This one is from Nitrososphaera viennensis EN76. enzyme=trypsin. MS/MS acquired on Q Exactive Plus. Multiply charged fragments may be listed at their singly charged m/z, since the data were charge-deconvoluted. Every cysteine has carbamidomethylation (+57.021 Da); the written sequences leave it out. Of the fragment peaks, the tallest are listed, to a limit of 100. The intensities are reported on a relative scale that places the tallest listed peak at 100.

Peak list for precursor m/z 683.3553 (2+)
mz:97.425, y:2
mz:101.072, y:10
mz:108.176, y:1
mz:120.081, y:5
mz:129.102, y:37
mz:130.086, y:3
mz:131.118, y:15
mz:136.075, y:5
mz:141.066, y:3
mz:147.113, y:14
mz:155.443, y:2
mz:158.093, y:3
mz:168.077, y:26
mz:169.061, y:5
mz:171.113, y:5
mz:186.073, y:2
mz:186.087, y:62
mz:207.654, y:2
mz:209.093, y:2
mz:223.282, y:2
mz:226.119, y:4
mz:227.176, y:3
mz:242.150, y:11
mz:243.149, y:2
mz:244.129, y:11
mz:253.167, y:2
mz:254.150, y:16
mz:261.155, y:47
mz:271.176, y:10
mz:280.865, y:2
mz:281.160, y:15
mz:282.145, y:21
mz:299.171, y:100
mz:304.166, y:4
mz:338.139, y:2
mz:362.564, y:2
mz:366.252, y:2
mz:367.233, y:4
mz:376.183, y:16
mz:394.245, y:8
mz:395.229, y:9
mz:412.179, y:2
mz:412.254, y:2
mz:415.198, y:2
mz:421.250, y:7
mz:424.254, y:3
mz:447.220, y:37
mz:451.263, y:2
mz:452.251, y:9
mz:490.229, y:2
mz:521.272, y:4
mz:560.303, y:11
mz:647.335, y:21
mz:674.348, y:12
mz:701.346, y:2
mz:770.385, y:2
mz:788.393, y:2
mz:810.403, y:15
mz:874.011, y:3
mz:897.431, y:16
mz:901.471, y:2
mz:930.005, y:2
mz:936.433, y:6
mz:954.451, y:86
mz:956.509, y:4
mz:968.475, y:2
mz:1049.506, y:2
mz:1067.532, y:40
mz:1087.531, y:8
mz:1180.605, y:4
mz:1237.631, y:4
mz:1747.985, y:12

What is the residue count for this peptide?
It contains 13 residues.

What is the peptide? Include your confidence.
QGILGSYSIADNK 0.99

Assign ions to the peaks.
{"b3": 299.171, "y9": 954.451, "b2": 186.087, "y2": 261.155, "y10": 1067.532, "y1-H2O": 129.102, "y4": 447.220, "b2-H2O": 168.077, "y6": 647.335, "b3-NH3": 282.145, "y3": 376.183, "y8": 897.431, "y7": 810.403, "b3-H2O": 281.160, "y1": 147.113, "p-H2O(2+)": 674.348, "y5": 560.303, "y2-NH3": 244.129, "a3": 271.176, "a1": 101.072, "b5-NH3": 452.251, "b4-NH3": 395.229, "b11-H2O": 1087.531, "b4-H2O": 394.245, "y9-H2O": 936.433, "b2-NH3": 169.061, "imm Y": 136.075, "int GI": 171.113, "y12": 1237.631, "a2": 158.093, "y1-NH3": 130.086, "int IL": 227.176, "b4": 412.254, "b8-H2O": 788.393, "b9-H2O": 901.471, "b5-H2O": 451.263}

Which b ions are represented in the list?
b2, b3 and b4.

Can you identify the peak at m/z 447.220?
m/z 447.220 is y4: the last 4 residues (ADNK), charge 1+.

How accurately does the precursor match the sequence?
A theoretical m/z of 683.3541 puts the error at +1.8 ppm.

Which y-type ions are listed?
y1, y2, y3, y4, y5, y6, y7, y8, y9, y10 and y12.